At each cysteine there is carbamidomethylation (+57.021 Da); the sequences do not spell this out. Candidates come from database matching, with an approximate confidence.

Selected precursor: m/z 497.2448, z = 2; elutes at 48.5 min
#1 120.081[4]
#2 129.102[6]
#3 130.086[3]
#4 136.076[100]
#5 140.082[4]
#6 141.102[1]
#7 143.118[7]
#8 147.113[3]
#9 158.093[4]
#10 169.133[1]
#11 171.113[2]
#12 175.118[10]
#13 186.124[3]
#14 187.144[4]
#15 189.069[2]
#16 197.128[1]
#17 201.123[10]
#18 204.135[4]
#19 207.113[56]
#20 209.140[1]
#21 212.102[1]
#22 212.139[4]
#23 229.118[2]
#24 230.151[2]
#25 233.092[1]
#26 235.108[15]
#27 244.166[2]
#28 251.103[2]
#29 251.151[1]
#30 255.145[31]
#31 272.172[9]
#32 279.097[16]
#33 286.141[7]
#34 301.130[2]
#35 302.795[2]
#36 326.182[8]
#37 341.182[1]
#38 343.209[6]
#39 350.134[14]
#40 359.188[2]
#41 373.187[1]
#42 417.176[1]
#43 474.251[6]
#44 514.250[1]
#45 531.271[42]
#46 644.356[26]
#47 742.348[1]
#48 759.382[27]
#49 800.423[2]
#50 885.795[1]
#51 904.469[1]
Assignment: AYDLGMAPR [confident, 99%]
Modifications: none
Formula: C43H68N12O13S
Monoisotopic mass: 992.4750 Da
Bond coverage: 7 of 8
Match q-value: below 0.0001
Protein's organism: Proteus mirabilis
Precursor neutral mass: 992.475 Da
Ion assignments: 136.076 immonium Y | 207.113 a2 | 531.271 y5 | 255.145 y2-NH3 | 759.382 y7 | 644.356 y6 | 279.097 int(YD) | 235.108 b2 | 350.134 b3 | 175.118 y1 | 272.172 y2 | 326.182 y3-NH3 | 286.141 int(DLG) | 143.118 int(LG-CO) | 474.251 y4 | 343.209 y3 | 158.093 y1-NH3 | 189.069 int(GM) | 229.118 y4-NH3 2+ | 251.103 int(YD-CO) | 171.113 int(LG) | 742.348 y7-NH3

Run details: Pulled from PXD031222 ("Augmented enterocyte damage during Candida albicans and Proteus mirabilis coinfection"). Organisms in this study: Candida albicans and Proteus mirabilis HI4320. Conditions of this sample: strain: HI4320; medium: KBM cell culture medium; treatment: none (unconditioned medium); time: 5 h. Enzyme: trypsin. The spectra were recorded on Q Exactive HF.